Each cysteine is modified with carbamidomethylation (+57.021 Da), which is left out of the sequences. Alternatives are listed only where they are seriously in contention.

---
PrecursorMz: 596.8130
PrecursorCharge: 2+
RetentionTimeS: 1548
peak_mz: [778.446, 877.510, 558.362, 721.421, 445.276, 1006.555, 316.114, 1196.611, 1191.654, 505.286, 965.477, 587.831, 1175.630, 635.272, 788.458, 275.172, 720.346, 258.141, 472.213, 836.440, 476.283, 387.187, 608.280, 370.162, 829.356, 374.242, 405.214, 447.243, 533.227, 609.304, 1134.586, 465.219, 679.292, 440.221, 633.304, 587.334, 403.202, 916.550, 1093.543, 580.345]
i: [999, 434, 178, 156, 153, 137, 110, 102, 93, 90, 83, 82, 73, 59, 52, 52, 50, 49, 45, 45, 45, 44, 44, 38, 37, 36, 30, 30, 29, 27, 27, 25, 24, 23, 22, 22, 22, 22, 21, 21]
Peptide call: GEEVGYIAVQK
Estimated confidence: firm, 99%
Also possible: none close
Modified residues: none; Monoisotopic mass: 1191.6136 Da; Error: -1.8 ppm; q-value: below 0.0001; Measured neutral mass: 1191.611 Da
Annotation:
y2-NH3: 258.141
y2: 275.172
b3: 316.114
y3: 374.242
int. GYIA: 405.214
y4: 445.276
y5: 558.362
b6: 635.272
y6: 721.421
y7: 778.446
y8: 877.510
y9: 1006.555

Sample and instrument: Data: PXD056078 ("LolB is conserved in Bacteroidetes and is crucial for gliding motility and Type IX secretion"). Taxon: Flavobacterium johnsoniae. Protease for the digest: trypsin. Run on timsTOF Pro.